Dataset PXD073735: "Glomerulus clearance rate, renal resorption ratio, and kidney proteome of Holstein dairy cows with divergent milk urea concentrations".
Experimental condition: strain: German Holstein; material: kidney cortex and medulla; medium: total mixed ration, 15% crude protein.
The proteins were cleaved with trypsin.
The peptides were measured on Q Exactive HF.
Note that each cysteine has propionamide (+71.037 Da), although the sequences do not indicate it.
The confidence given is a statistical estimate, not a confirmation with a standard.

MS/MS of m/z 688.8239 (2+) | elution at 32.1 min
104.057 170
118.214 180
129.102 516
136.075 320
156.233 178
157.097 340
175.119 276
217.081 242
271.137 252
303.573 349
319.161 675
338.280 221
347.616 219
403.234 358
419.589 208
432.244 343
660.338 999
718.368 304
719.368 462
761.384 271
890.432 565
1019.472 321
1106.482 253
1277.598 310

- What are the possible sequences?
  VGNSEETPMIGDK
How sure: near certain, 99%
Runners-up: -

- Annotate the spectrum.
  - 319.161: y3 +GDK
- 432.244: y4 +I
- 660.338: y6 +PM
- 761.384: y7 +T
- 890.432: y8 +E
- 1019.472: y9 +E
- 157.097: b2 +VG
- 271.137: b3 +N
- 129.102: a2
- 217.081: internal SE